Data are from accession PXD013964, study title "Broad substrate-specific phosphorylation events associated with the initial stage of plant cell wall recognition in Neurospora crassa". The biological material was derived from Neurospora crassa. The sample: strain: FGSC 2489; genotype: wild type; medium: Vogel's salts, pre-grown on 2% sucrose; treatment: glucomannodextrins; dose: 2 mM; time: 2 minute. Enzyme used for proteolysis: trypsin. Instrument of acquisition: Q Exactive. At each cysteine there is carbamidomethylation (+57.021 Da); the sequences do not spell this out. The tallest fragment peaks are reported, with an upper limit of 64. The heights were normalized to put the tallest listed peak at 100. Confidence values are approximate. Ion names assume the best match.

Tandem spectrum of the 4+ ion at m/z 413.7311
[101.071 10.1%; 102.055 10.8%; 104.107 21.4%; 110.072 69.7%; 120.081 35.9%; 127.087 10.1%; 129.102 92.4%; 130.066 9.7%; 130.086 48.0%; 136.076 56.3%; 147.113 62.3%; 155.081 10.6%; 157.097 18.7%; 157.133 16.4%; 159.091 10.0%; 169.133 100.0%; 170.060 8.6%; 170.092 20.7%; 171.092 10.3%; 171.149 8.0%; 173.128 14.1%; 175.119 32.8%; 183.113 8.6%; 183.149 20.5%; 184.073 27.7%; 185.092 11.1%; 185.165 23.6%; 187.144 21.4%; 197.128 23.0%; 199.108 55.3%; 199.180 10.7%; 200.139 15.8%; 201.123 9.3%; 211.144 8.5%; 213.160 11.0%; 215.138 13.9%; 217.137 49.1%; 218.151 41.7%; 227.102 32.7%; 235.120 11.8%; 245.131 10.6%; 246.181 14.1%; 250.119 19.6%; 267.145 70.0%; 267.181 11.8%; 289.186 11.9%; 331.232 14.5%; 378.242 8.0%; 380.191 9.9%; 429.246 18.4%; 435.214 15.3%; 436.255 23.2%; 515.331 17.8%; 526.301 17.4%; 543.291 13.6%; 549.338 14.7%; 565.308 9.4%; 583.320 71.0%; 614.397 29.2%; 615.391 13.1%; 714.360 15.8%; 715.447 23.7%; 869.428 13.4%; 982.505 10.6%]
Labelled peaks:
147.113,y1
218.151,y2
331.232,y3
211.144,b2
129.102,y1-H2O
130.086,y1-NH3
200.139,y2-H2O
201.123,y2-NH3
183.149,a2
102.055,immonium E
110.072,immonium H
Top candidate: IPEPPHHLTGELLAK 90%
Modified residues: none
Elemental formula: C76H122N20O21
Monoisotopic mass: 1650.9093 Da
Source protein: RanBD1 domain-containing protein (NCU06644, Q1K6W4)
Protein positions: 222-236
Measured neutral mass: 1650.895 Da
Residues whose order the peaks leave open: I1-P2, E3-L12